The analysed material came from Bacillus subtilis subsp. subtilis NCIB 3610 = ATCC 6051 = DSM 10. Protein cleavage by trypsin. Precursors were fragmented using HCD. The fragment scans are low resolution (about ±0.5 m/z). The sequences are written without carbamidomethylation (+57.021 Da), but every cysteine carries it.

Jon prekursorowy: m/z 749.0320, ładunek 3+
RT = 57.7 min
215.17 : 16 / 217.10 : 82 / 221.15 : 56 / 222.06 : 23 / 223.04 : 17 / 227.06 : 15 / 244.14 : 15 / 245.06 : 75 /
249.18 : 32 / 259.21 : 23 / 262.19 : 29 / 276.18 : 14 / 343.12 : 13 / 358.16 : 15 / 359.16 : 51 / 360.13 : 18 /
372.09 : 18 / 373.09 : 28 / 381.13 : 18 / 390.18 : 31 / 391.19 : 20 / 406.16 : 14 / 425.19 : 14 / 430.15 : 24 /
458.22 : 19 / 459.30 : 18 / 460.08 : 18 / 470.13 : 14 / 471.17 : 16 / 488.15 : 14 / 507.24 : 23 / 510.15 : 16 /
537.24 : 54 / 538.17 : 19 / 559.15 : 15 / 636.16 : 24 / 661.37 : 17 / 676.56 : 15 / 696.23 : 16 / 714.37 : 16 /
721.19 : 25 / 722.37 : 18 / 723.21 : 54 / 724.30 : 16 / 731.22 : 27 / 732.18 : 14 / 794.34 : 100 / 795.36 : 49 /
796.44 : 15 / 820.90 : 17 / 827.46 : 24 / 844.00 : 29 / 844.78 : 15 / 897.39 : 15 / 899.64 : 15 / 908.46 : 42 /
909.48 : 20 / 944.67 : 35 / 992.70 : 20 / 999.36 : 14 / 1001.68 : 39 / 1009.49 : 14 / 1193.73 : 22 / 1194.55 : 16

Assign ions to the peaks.
794.34 y7 | 217.10 a2 | 245.06 b2 | 537.24 y4 | 723.21 y6 | 359.16 b3 | 795.36 y7 isotope | 908.46 y17++ | 390.18 y3 | 262.19 y2 | 844.00 y16++ | 731.22 b7 | 430.15 b4 | 1193.73 y11 | 992.70 b19++ | 538.17 y4 isotope | 360.13 b3 isotope | 1194.55 y11 isotope | 724.30 y6 isotope | 227.06 b2-H2O | 244.14 y2-H2O | 559.15 b5 | 732.18 b7 isotope | 470.13 b9++

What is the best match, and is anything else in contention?
DENAETAAHIANTIASVFQDK, 99%

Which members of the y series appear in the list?
y2, y3, y4, y6, y7, y11, y16 and y17.

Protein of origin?
Probable capsular polysaccharide biosynthesis protein YwqC (ywqC, P96715), residues 124 to 144.

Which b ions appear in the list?
b2, b3, b4, b5, b7, b9 and b19.